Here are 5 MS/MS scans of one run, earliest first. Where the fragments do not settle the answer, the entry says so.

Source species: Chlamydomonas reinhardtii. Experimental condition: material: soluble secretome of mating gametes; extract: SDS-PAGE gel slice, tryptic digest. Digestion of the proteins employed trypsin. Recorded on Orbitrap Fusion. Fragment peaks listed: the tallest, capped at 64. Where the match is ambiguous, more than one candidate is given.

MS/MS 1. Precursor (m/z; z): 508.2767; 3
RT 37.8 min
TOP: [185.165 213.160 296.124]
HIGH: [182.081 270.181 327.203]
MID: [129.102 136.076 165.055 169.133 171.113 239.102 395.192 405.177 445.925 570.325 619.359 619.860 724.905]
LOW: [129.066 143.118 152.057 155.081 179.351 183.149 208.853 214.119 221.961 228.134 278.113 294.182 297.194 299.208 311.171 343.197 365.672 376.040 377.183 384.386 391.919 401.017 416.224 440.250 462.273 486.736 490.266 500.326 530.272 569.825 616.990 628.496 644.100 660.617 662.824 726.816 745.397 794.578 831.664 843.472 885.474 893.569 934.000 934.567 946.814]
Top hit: none found

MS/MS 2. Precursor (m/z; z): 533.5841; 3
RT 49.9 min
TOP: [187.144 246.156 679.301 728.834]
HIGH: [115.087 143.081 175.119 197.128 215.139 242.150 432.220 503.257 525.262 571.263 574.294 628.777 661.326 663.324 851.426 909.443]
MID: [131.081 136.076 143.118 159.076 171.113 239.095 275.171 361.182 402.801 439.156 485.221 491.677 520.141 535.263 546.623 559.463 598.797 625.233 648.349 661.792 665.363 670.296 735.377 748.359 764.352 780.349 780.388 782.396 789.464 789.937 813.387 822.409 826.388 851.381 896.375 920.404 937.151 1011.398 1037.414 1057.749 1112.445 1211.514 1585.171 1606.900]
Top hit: no reliable match

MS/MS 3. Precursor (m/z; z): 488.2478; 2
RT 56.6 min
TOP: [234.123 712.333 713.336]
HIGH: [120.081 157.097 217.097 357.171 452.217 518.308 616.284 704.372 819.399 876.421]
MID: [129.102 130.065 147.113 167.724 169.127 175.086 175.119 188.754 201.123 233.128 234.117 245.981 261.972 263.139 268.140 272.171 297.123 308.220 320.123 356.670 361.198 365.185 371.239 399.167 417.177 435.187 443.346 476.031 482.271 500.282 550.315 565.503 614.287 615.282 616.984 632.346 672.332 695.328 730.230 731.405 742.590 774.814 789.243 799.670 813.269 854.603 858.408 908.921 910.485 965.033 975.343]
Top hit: no peptide assigned

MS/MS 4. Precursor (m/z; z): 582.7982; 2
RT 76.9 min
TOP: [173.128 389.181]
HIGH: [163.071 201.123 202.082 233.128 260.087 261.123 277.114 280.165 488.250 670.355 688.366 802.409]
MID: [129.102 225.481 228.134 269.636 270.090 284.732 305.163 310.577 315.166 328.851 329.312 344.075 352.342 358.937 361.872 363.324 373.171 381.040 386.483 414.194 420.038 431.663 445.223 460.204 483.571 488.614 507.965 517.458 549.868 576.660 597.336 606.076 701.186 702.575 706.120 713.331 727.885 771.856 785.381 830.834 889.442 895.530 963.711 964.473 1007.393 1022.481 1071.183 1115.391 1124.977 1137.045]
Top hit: unknown

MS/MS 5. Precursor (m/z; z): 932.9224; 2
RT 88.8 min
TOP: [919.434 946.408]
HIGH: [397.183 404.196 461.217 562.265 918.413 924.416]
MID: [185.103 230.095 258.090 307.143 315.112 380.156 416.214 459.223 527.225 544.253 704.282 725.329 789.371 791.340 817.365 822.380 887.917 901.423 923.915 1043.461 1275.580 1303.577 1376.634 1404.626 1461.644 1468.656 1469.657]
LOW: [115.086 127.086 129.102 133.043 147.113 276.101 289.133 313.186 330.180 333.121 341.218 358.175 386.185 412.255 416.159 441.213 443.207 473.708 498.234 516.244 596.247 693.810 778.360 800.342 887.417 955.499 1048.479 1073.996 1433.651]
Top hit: no reliable match